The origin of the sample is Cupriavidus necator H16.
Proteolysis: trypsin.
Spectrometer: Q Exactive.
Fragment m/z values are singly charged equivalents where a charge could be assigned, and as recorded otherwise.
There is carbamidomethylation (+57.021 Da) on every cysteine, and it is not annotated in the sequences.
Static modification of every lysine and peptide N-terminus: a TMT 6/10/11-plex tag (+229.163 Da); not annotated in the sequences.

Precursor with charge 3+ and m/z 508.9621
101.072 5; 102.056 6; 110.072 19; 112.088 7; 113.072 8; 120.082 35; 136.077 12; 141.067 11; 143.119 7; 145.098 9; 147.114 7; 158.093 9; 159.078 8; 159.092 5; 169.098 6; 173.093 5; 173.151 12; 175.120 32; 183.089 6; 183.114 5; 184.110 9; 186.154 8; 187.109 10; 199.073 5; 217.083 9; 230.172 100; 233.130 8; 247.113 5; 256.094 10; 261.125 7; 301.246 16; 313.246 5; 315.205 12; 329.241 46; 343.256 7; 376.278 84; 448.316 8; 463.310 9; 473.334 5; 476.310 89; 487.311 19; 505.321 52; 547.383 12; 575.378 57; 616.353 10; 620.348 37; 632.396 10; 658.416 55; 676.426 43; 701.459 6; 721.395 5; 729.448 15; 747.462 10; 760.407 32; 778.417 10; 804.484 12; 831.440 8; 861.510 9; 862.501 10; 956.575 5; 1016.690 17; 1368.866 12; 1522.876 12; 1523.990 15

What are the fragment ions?
376.278: y1, 505.321: y2, 620.348: y3, 721.395: y4, 778.417: y5, 329.241: b1, 476.310: b2, 575.378: b3, 676.426: b4, 747.462: b5, 804.484: b6, 487.311: y2-H2O, 760.407: y5-H2O, 831.440: y6-H2O, 658.416: b4-H2O, 729.448: b5-H2O, 301.246: a1, 448.316: a2, 547.383: a3, 141.067: int(GT-H2O), 145.098: int(TA-CO), 159.078: int(GT), 173.093: int(TA), 199.073: int(TD-H2O), 217.083: int(TD), 102.056: E immonium, 120.082: F immonium, 230.172: intact tag

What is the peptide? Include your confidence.
- VFVTAGTDEK (99%)

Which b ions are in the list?
b1, b2, b3, b4, b5 and b6.